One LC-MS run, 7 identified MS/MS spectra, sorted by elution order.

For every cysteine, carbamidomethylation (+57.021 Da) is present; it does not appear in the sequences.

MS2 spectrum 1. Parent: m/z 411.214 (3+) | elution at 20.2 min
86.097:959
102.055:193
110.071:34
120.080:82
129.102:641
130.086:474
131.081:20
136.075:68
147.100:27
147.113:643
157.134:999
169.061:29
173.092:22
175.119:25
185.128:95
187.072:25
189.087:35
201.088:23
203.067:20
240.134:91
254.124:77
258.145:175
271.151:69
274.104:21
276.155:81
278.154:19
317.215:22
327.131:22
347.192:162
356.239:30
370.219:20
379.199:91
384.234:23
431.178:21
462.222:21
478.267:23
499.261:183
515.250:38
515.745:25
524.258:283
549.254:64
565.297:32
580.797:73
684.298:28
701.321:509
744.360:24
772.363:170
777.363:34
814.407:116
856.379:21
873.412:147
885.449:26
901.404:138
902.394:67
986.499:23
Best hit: AINRLDSDAEK
Reliability: 0.99
Share of listed intensity explained: 73%; Cleavages seen: 8 of 10
Peak labels:
147.113,y1
276.155,y2
347.192,y3
462.222,y4
549.254,y5
777.363,y7
524.258,y9(2+)
580.797,y10(2+)
185.128,b2
885.449,b8
129.102,y1-H2O
130.086,y1-NH3
258.145,y2-H2O
515.250,y9-H2O(2+)
515.745,y9-NH3(2+)
157.134,a2
173.092,internal AE-CO
187.072,internal DA
201.088,internal AE
203.067,internal DS
271.151,internal NR
274.104,internal SDA
384.234,internal INR
431.178,internal LDSD
499.261,internal NRLD
86.097,imm L/I
102.055,imm E

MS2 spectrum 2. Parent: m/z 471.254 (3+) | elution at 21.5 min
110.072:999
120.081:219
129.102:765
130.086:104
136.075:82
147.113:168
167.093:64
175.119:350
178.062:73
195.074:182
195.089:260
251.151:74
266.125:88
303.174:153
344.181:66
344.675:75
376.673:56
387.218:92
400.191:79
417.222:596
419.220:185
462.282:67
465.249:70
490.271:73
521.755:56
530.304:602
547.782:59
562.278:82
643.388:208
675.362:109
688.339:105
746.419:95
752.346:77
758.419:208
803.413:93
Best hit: QKLHM[Oxidation]DIINQR
Reliability: 0.99
Share of listed intensity explained: 58%; Cleavages seen: 7 of 10
Peak labels:
175.119,y1
303.174,y2
417.222,y3
530.304,y4
643.388,y5
758.419,y6
521.755,y8(2+)
400.191,y3-NH3
120.081,b2-H2O(2+)
490.271,b4-NH3
752.346,b6-NH3
376.673,b6-NH3(2+)
465.249,precursor-H2O(3+)
251.151,internal LH
110.072,imm H

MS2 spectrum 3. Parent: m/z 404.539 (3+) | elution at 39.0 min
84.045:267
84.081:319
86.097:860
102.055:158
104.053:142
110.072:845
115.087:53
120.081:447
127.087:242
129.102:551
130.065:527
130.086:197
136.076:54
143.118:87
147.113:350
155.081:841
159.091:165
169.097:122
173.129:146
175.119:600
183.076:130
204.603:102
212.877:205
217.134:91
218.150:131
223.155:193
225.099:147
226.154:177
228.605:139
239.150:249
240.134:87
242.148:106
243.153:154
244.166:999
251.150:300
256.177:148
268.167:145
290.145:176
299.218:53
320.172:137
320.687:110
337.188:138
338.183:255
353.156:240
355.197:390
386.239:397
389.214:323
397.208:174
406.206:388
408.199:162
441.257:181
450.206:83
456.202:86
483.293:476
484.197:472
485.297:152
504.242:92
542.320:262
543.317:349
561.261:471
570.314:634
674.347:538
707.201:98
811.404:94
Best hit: EASLHLGDVDR
Reliability: 0.99
Share of listed intensity explained: 31%; Cleavages seen: 7 of 10
Peak labels:
175.119,y1
290.145,y2
389.214,y3
504.242,y4
561.261,y5
674.347,y6
811.404,y7
406.206,y7(2+)
183.076,b2-H2O
102.055,a1
320.172,internal SLH-H2O
338.183,internal SLH
84.045,imm E-H2O
86.097,imm L/I
110.072,imm H
Looks chimeric with: SHAGMPFPPAAK (3+, m/z 404.21): y1 147.113, y2 218.150, b2 225.099, b4 353.156, y4 386.239, y5 483.293, b5 484.197

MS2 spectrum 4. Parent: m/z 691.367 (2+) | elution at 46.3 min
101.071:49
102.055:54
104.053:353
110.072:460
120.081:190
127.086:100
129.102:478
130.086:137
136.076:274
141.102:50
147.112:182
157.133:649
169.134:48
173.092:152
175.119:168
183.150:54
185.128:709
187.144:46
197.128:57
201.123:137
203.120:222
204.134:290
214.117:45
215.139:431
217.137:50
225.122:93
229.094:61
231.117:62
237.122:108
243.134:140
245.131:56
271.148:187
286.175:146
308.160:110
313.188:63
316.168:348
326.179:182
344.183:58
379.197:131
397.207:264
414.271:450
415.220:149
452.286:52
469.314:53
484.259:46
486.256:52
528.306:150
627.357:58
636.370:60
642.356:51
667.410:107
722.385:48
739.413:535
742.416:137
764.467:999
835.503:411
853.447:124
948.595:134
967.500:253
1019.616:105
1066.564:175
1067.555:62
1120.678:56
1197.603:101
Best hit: AIMVNNPNNPIGK
Reliability: 0.99
Share of listed intensity explained: 42%; Cleavages seen: 9 of 12
Peak labels:
147.112,y1
204.134,y2
414.271,y4
642.356,y6
739.413,y7
853.447,y8
967.500,y9
1066.564,y10
1197.603,y11
185.128,b2
316.168,b3
129.102,y1-H2O
130.086,y1-NH3
722.385,y7-NH3
157.133,a2
104.053,imm M

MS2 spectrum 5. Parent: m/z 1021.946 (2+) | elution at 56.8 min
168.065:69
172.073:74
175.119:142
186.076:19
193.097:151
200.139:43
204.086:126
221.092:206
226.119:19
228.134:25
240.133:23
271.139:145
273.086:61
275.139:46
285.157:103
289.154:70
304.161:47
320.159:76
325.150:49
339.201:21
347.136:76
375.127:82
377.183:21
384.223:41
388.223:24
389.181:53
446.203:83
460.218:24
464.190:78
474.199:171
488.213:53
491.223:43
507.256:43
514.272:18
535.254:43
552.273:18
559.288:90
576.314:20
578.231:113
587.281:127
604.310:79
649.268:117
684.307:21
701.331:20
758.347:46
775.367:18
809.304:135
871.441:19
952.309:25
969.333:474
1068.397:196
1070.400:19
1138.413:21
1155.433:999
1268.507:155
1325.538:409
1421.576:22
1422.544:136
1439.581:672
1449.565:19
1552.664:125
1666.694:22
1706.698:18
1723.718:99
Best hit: GYVGNINGISVCCANCER
Reliability: 0.99
Share of listed intensity explained: 83%; Cleavages seen: 16 of 17
Peak labels:
175.119,y1
304.161,y2
464.190,y3
578.231,y4
649.268,y5
809.304,y6
969.333,y7
1068.397,y8
1155.433,y9
1268.507,y10
1325.538,y11
1439.581,y12
1552.664,y13
1666.694,y14
1723.718,y15
221.092,b2
320.159,b3
377.183,b4
491.223,b5
604.310,b6
775.367,b8
952.309,y7-NH3
1138.413,y9-NH3
1421.576,y12-H2O
1422.544,y12-NH3
1706.698,y15-NH3
474.199,b5-NH3
587.281,b6-NH3
701.331,b7-NH3
758.347,b8-NH3
871.441,b9-NH3
193.097,a2
576.314,a6
172.073,internal GN
200.139,internal NI-CO
228.134,internal NI
271.139,internal VGN
285.157,internal GNI
347.136,internal SVC
384.223,internal VGNI

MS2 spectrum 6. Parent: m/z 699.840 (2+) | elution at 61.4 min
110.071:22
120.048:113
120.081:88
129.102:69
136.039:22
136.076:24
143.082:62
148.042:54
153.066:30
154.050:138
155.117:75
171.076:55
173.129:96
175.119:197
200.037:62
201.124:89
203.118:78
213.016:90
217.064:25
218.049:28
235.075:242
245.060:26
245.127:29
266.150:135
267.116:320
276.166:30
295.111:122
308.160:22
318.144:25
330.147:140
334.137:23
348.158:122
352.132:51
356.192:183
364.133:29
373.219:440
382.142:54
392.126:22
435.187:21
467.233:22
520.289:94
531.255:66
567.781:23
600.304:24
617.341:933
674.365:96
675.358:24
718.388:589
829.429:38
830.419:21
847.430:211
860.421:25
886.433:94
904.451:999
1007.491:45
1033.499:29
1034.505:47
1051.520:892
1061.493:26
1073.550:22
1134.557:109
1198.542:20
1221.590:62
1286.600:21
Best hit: LSM[Oxidation]FGETPFPTR
Reliability: 0.99
Share of listed intensity explained: 79%; Cleavages seen: 10 of 11
Peak labels:
175.119,y1
276.166,y2
373.219,y3
520.289,y4
617.341,y5
718.388,y6
847.430,y7
904.451,y8
1051.520,y9
201.124,b2
348.158,b3
356.192,y3-NH3
886.433,y8-H2O
1134.557,y10-CH4SO
1221.590,y11-CH4SO
330.147,b3-H2O
173.129,a2
217.064,internal SM[Oxidation]-H2O
235.075,internal SM[Oxidation]
245.127,internal PF
267.116,internal M[Oxidation]F-CO
295.111,internal M[Oxidation]F
334.137,internal FGE
352.132,internal M[Oxidation]FG
364.133,internal SM[Oxidation]F-H2O
382.142,internal SM[Oxidation]F
435.187,internal FGET
120.081,imm F

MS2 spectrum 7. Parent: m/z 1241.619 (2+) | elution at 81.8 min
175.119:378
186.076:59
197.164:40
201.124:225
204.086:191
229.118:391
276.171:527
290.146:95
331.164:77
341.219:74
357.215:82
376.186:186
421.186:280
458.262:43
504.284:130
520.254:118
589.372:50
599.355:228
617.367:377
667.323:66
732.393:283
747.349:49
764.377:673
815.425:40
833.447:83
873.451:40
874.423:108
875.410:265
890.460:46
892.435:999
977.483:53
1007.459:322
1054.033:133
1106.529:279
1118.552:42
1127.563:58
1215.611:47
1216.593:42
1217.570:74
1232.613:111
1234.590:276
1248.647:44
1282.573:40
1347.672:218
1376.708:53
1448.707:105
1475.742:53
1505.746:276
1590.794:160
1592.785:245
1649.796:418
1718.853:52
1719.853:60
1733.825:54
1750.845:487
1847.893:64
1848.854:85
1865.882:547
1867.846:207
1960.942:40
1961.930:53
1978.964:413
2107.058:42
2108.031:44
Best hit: DLFKLDTGSGTLQVDQPFVMDR
Reliability: 0.99
Share of listed intensity explained: 90%; Cleavages seen: 19 of 21
Peak labels:
175.119,y1
290.146,y2
421.186,y3
520.254,y4
667.323,y5
764.377,y6
892.435,y7
1007.459,y8
1106.529,y9
1234.590,y10
1347.672,y11
1505.746,y13
1592.785,y14
1649.796,y15
1750.845,y16
1865.882,y17
1978.964,y18
2107.058,y19
1054.033,y19(2+)
1127.563,y20(2+)
229.118,b2
376.186,b3
504.284,b4
617.367,b5
732.393,b6
833.447,b7
890.460,b8
1248.647,b12
1376.708,b13
1590.794,b15
1718.853,b16
747.349,y6-NH3
874.423,y7-H2O
875.410,y7-NH3
1217.570,y10-NH3
1733.825,y16-NH3
1848.854,y17-NH3
1960.942,y18-H2O
1961.930,y18-NH3
599.355,b5-H2O
815.425,b7-H2O
201.124,a2
589.372,a5
1232.613,precursor-H2O(2+)
276.171,internal FK
341.219,internal LQV
357.215,internal KLD
458.262,internal KLDT
1719.853,b16 iso1

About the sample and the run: The sample was obtained from Dreissena polymorpha. The study looks for immune proteins of the zebra mussel Dreissena polymorpha by exposing pooled hemolymph ex vivo for 4 h to the protozoan Cryptosporidium parvum or to RNA poly I:C (a virus mimic), against unexposed controls. Hemocytes and plasma were analysed separately by label-free shotgun proteomics, with five replicates per condition and compartment. Digestion of the proteins employed trypsin. Data were collected on Q Exactive HF.